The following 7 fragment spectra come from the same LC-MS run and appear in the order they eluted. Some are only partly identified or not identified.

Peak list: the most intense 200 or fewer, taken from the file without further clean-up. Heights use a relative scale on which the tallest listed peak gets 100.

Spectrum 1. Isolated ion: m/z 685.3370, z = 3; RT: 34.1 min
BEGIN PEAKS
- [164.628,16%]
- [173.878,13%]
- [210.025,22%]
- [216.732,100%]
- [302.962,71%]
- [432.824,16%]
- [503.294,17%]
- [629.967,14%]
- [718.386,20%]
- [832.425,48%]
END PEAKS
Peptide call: SSGPRTSSTSSSVNSQTLNR via the M+1 peak - 60%
Fragment matches: [(503.294, "y4"), (718.386, "y6"), (832.425, "y7")]

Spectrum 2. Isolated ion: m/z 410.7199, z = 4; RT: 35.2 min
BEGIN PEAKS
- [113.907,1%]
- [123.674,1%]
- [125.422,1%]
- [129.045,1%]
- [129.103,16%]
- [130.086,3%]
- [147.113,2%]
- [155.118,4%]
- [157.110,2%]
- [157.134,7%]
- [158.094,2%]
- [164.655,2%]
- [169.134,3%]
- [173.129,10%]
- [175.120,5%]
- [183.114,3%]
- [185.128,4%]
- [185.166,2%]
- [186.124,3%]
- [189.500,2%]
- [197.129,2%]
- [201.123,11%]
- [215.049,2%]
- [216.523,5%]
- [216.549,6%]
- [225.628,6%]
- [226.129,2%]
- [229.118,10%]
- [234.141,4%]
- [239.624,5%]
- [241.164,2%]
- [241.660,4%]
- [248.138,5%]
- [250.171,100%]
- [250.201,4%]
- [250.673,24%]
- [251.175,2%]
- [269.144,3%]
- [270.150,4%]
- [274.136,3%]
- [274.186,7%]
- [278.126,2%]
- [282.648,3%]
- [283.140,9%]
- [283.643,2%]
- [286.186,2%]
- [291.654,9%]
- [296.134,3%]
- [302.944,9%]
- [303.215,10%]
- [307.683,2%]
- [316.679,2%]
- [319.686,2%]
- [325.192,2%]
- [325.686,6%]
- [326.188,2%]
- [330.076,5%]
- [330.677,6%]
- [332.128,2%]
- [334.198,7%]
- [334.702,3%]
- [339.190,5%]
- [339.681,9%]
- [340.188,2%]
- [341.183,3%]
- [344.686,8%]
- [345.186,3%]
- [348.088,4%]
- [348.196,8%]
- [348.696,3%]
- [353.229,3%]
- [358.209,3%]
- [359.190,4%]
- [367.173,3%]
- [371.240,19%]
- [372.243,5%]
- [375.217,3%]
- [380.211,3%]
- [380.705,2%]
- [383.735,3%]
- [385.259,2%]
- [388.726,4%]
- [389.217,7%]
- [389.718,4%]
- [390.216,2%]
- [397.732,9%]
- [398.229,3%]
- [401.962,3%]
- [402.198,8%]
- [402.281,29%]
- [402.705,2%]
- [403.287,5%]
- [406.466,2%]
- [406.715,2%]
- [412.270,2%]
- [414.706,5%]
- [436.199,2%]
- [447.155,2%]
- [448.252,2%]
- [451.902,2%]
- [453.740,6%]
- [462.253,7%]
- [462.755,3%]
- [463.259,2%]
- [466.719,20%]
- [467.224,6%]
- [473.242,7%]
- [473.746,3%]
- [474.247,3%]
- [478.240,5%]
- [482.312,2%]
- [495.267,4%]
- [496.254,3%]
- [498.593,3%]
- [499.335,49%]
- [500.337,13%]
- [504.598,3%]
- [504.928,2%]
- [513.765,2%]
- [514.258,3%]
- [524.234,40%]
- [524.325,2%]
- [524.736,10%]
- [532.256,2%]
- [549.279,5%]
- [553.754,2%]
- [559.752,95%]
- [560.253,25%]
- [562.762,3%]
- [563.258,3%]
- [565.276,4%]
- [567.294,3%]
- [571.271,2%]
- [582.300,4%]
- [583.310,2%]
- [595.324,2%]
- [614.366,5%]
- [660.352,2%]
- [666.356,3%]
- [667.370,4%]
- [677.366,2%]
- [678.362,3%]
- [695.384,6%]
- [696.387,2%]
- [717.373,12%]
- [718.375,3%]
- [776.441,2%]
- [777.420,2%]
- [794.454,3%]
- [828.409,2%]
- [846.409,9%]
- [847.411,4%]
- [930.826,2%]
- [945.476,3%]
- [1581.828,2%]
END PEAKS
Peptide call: KASAHSIVECDPVRK - 99%
Precursor mass error: -0.4 ppm | Intensity explained: 56% | From protein: Kinesin-like protein KIF11 (KIF11, P52732) | Species: Homo sapiens | Order taken from the database: A2-S3
Fragment matches: [(129.103, "y1-H2O"), (130.086, "y1-NH3"), (147.113, "y1"), (169.134, "int. PV-CO"), (173.129, "int. SI-CO"), (183.114, "b2-NH3"), (197.129, "int. PV"), (201.123, "int. SI"), (229.118, "int. VE"), (239.624, "b5-NH3++"), (241.660, "y4-NH3++"), (248.138, "b5++"), (250.171, "y4++"), (250.673, "y4++ iso1"), (251.175, "y4++ iso2"), (278.126, "int. SAH-H2O"), (282.648, "b6-H2O++"), (283.140, "b6-NH3++"), (283.643, "b6-NH3++ iso1"), (286.186, "y2-NH3"), (291.654, "b6++"), (296.134, "int. SAH"), (303.215, "y2"), (307.683, "y5++"), (330.076, "int. ECD-H2O"), (332.128, "int. VEC"), (339.190, "b7-H2O++"), (339.681, "b7-NH3++"), (341.183, "b4-NH3"), (348.088, "int. ECD"), (348.196, "b7++"), (348.696, "b7++ iso1"), (353.229, "int. PVR"), (358.209, "b4"), (359.190, "y6++"), (367.173, "int. ASAH"), (385.259, "y3-NH3"), (388.726, "b8-H2O++"), (389.217, "b8-NH3++"), (389.718, "b8-NH3++ iso1"), (390.216, "b8-NH3++ iso2"), (397.732, "b8++"), (402.281, "y3"), (403.287, "y3 iso1"), (406.466, "p-NH3++++"), (406.715, "p-NH3++++ iso1"), (414.706, "y7-H2O++"), (447.155, "int. VECD"), (451.902, "y12+++"), (453.740, "b9-NH3++"), (462.253, "b9++"), (462.755, "b9++ iso1"), (463.259, "b9++ iso2"), (473.242, "y8++"), (473.746, "y8++ iso1"), (474.247, "y8++ iso2"), (478.240, "b5-NH3"), (482.312, "y4-NH3"), (495.267, "b5"), (498.593, "b14+++"), (499.335, "y4"), (500.337, "y4 iso1"), (504.598, "y14+++"), (504.928, "y14+++ iso1"), (562.762, "b11-NH3++"), (565.276, "b6-NH3"), (571.271, "b11++"), (582.300, "b6"), (614.366, "y5"), (677.366, "b7-H2O"), (678.362, "b7-NH3"), (695.384, "b7"), (696.387, "b7 iso1"), (717.373, "y6"), (718.375, "y6 iso1"), (776.441, "b8-H2O"), (777.420, "b8-NH3"), (794.454, "b8"), (828.409, "y7-H2O"), (846.409, "y7"), (847.411, "y7 iso1"), (945.476, "y8")]

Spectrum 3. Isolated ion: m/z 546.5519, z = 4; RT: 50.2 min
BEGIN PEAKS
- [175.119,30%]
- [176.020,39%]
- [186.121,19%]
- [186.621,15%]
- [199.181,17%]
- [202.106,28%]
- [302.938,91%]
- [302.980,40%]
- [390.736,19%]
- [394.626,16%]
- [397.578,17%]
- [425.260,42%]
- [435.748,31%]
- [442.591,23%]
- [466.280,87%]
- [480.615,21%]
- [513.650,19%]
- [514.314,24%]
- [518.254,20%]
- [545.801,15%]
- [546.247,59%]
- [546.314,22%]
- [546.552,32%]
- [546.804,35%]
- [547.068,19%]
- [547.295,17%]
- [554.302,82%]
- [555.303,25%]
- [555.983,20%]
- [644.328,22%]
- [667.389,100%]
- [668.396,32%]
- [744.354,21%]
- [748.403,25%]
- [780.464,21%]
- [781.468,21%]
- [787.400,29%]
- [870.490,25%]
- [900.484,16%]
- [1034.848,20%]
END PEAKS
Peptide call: SSQKSPELGKSSSVLLEHLR via the M+1 peak - 90%
Intensity explained: 35% | From protein: Zinc finger protein 629 (ZNF629, Q9UEG4) | Species: Homo sapiens | Order taken from the database: S1-S5, P6-E7, G9-V14, H18-L19
Fragment matches: [(175.119, "y1"), (390.736, "y6++"), (425.260, "y3"), (442.591, "y12+++"), (518.254, "b5"), (554.302, "y4"), (555.303, "y4 iso1"), (667.389, "y5"), (668.396, "y5 iso1"), (744.354, "b7"), (780.464, "y6"), (781.468, "y6 iso1")]

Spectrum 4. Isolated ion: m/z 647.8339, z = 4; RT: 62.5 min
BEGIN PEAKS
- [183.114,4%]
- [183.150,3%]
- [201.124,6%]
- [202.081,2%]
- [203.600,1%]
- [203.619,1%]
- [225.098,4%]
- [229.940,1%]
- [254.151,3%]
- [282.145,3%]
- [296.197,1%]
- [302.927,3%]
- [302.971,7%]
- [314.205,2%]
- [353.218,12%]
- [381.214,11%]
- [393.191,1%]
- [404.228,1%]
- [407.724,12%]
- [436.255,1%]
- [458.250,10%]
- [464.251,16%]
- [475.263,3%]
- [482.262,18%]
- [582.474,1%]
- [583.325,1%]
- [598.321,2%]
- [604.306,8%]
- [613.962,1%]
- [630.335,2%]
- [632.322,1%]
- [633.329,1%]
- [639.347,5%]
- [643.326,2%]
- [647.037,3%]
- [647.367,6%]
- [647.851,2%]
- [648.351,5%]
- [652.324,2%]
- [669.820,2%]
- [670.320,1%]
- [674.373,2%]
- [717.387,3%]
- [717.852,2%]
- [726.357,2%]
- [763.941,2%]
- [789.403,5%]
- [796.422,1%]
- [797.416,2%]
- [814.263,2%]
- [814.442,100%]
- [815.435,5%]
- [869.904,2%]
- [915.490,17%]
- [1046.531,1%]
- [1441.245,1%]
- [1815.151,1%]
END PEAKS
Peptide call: TVLEHYALEDDPLAAFKQRQSR via the M+1 peak - 45%
Fragment matches: [(183.114, "b2-H2O"), (201.124, "b2"), (296.197, "b3-H2O"), (314.205, "b3"), (464.251, "b8++"), (475.263, "y7++"), (643.326, "p-NH3++++"), (674.373, "y5"), (796.422, "y20+++")]

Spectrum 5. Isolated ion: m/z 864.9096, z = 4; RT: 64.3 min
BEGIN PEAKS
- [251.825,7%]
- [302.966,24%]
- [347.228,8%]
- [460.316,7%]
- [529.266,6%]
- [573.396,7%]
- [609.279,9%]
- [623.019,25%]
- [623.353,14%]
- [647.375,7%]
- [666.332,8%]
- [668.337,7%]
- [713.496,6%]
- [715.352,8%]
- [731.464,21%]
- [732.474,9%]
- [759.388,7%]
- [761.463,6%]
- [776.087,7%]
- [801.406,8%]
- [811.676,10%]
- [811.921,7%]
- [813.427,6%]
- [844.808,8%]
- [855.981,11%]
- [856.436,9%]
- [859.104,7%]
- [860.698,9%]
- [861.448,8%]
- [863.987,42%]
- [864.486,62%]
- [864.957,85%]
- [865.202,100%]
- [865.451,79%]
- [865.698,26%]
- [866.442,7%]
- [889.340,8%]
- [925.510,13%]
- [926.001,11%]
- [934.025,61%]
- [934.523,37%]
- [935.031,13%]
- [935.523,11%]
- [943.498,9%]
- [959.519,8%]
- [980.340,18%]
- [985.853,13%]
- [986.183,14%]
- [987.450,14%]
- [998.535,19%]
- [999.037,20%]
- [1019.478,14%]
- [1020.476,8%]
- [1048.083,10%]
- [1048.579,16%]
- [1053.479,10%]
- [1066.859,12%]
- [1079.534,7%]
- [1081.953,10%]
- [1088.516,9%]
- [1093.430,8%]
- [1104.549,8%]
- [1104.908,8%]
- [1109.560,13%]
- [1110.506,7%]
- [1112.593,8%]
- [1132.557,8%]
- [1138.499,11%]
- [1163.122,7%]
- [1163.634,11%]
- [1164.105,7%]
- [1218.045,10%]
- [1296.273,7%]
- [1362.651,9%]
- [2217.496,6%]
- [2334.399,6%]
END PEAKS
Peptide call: KEAESC[Carbamidomethyl]DC[Carbamidomethyl]LQGFQ[Deamidated]LTHSLGGGTGSGM[Oxidation]GTLLISK - 25% / KEAESC[Carbamidomethyl]DC[Carbamidomethyl]LQ[Deamidated]GFQLTHSLGGGTGSGM[Oxidation]GTLLISK - 20% / KEAESC[Carbamidomethyl]DC[Carbamidomethyl]LQ[Deamidated]GFQLTHSLGGGTGSGM[Oxidation]GTLLLSK - 20% / KEAESC[Carbamidomethyl]DC[Carbamidomethyl]LQGFQLTHSLGGGTGSGM[Oxidation]GTLLISK via the M+1 peak - 15%
Fragment matches for the first candidate: [(347.228, "y3"), (460.316, "y4"), (573.396, "y5"), (731.464, "y7"), (943.498, "y20-NH3++"), (980.340, "b8"), (1053.479, "b18++"), (1093.430, "b9"), (1109.560, "y23-H2O++"), (1110.506, "b20++"), (1218.045, "b23++")]

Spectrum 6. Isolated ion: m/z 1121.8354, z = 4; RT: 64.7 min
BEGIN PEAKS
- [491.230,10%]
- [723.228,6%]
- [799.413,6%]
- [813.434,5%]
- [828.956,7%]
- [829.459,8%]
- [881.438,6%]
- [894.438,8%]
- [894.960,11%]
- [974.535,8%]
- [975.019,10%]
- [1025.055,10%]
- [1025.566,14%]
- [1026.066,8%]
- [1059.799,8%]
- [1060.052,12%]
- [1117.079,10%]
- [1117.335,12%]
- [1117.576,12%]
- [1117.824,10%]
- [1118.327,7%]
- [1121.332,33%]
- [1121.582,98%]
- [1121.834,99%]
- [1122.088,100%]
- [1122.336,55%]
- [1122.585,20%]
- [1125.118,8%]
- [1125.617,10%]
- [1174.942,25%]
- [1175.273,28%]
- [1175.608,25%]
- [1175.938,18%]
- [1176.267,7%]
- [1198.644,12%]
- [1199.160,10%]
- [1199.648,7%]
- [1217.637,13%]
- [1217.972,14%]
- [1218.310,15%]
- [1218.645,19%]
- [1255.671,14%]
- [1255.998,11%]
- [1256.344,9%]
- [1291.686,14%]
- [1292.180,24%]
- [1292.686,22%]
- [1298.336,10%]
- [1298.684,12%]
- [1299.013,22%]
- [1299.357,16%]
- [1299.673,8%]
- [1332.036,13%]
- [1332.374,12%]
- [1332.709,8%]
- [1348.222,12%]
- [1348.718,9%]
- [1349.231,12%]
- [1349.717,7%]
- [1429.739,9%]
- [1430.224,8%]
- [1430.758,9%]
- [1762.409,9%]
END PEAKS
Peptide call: TFNQVEIKPEMIGHYLGEFSITYKPVKHGRPGIGATHSSR via the M+2 peak - 90%
Intensity explained: 68% | From protein: Small ribosomal subunit protein uS19 (RPS15, P62841) | Species: Homo sapiens | Order taken from the database: T1-Q4, E6-I7, P9-I12, G13-H14, G17-E18, S20-I21, Y23-K24, P25-R40
Fragment matches: [(491.230, "b4"), (828.956, "y16++"), (829.459, "y16++ iso1"), (894.438, "b15++"), (974.535, "y18++"), (1025.055, "y19++"), (1117.079, "p-NH3++++"), (1117.335, "p-NH3++++ iso1"), (1117.576, "p-NH3++++ iso2"), (1117.824, "p-NH3++++ iso3"), (1121.332, "p++++"), (1121.582, "p++++ iso1"), (1121.834, "p++++ iso2"), (1122.088, "p++++ iso3"), (1125.118, "y21++"), (1125.617, "y21++ iso1"), (1174.942, "y32+++"), (1175.273, "y32+++ iso1"), (1175.608, "y32+++ iso2"), (1175.938, "y32+++ iso3"), (1198.644, "y22++"), (1217.637, "y33+++"), (1217.972, "y33+++ iso1"), (1218.310, "y33+++ iso2"), (1218.645, "y33+++ iso3"), (1291.686, "y24++"), (1292.180, "y24++ iso1"), (1292.686, "y24++ iso2"), (1298.336, "y35+++"), (1348.222, "y25++"), (1348.718, "y25++ iso1"), (1349.231, "y25++ iso2"), (1429.739, "y26++"), (1430.758, "b12")]

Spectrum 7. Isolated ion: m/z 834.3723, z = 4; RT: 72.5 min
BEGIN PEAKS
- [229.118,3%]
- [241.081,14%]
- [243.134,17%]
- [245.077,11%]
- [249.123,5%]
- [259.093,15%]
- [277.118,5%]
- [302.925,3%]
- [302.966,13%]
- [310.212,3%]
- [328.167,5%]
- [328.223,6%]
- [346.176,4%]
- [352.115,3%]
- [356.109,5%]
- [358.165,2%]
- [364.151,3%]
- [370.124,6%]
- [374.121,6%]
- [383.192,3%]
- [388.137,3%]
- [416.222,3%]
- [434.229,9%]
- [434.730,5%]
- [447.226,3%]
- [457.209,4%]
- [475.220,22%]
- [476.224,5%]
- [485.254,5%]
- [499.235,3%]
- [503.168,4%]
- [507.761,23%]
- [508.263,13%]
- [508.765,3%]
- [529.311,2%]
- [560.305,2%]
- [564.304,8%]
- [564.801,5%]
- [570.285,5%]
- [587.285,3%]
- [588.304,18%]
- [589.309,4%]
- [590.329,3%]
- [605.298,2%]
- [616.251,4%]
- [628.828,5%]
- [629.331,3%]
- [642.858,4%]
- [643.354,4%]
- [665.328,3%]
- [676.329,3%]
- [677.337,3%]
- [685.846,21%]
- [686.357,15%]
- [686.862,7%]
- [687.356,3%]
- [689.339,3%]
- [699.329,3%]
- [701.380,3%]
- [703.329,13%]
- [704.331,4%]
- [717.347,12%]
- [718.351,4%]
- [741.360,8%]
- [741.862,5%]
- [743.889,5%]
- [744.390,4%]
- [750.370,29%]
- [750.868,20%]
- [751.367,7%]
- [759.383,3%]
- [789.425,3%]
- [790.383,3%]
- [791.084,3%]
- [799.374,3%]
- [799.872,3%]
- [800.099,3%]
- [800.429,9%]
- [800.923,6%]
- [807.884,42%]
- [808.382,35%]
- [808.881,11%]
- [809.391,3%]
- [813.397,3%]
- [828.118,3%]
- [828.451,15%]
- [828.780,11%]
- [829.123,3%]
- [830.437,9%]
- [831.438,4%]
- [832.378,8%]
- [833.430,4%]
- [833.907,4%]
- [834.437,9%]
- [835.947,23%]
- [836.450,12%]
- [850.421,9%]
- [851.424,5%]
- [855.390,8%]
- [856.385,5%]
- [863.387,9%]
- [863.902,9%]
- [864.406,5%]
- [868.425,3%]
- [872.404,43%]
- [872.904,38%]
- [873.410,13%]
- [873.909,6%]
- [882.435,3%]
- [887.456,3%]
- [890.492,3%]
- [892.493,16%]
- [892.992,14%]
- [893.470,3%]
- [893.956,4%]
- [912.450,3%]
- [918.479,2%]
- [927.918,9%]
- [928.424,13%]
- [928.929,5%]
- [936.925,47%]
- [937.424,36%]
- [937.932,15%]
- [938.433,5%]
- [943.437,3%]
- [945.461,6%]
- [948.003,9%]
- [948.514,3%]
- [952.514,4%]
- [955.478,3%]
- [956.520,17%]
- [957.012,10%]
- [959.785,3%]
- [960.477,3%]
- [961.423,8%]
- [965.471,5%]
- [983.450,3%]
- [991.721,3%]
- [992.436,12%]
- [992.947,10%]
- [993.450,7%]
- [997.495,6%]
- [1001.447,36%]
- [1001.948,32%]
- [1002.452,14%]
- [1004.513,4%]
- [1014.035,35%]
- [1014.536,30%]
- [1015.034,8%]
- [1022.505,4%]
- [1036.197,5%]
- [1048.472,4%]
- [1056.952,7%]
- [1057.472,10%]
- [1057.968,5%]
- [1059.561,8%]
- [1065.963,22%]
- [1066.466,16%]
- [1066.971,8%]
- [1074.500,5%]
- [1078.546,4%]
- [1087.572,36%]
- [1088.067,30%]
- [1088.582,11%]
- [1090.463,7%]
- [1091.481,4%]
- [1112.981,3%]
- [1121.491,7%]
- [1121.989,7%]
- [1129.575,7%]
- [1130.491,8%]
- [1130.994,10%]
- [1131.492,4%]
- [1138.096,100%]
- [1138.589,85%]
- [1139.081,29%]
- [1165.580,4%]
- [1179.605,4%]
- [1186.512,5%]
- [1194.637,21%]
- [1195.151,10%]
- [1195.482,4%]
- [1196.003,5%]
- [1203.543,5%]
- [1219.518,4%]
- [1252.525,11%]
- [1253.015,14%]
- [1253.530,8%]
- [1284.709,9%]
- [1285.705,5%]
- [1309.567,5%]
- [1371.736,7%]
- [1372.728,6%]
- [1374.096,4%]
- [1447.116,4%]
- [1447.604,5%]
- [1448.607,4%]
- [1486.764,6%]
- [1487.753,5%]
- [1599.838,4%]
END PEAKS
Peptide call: LEPTFEIDEEEEEEDENELFPREYFR via the M+1 peak - 99%
Intensity explained: 48% | From protein: Histone acetyltransferase KAT6A (KAT6A, Q92794) | Species: Homo sapiens | Order taken from the database: L1-E2, P3-T4, P21-E23, Y24-R26
Fragment matches: [(229.118, "int. ID"), (241.081, "int. EE-H2O"), (243.134, "b2"), (245.077, "int. DE"), (249.123, "int. TF"), (259.093, "int. EE"), (277.118, "int. FE"), (328.167, "int. PTF-H2O"), (346.176, "int. PTF"), (356.109, "int. DEE-H2O"), (370.124, "int. EEE-H2O"), (374.121, "int. DEE"), (388.137, "int. EEE"), (434.229, "y6++"), (434.730, "y6++ iso1"), (475.220, "int. EPTF"), (476.224, "int. EPTF iso1"), (485.254, "y3"), (507.761, "y7++"), (508.263, "y7++ iso1"), (508.765, "y7++ iso2"), (564.304, "y8++"), (564.801, "y8++ iso1"), (588.304, "b5"), (589.309, "b5 iso1"), (628.828, "y9++"), (629.331, "y9++ iso1"), (685.846, "y10++"), (699.329, "b6-H2O"), (703.329, "int. PTFEID"), (704.331, "int. PTFEID iso1"), (717.347, "b6"), (718.351, "b6 iso1"), (741.360, "y11-H2O++"), (741.862, "y11-H2O++ iso1"), (750.370, "y11++"), (750.868, "y11++ iso1"), (751.367, "y11++ iso2"), (799.374, "y12-NH3++"), (799.872, "y12-NH3++ iso1"), (807.884, "y12++"), (808.382, "y12++ iso1"), (808.881, "y12++ iso2"), (830.437, "b7"), (831.438, "b7 iso1"), (850.421, "y6-NH3"), (851.424, "y6-NH3 iso1"), (872.404, "y13++"), (872.904, "y13++ iso1"), (873.410, "y13++ iso2"), (873.909, "y13++ iso3"), (927.918, "y14-H2O++"), (928.424, "y14-H2O++ iso1"), (928.929, "y14-H2O++ iso2"), (936.925, "y14++"), (937.424, "y14++ iso1"), (937.932, "y14++ iso2"), (938.433, "y14++ iso3"), (945.461, "b8"), (992.436, "y15-H2O++"), (997.495, "y7-NH3"), (1001.447, "y15++"), (1001.948, "y15++ iso1"), (1002.452, "y15++ iso2"), (1056.952, "y16-H2O++"), (1065.963, "y16++"), (1066.466, "y16++ iso1"), (1066.971, "y16++ iso2"), (1074.500, "b9"), (1121.491, "y17-H2O++"), (1121.989, "y17-H2O++ iso1"), (1130.491, "y17++"), (1130.994, "y17++ iso1"), (1131.492, "y17++ iso2"), (1203.543, "b10"), (1252.525, "y19++"), (1447.116, "y22++")]

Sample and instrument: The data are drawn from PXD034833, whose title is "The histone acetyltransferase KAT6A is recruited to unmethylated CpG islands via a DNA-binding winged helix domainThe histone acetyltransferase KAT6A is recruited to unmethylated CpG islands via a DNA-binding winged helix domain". This one is from Homo sapiens. Conditions of this sample: strain: HEK293; material: cells; extract: FLAG immunoprecipitation. Protease: trypsin. The spectra come from Q Exactive HF, and fragmentation was by HCD.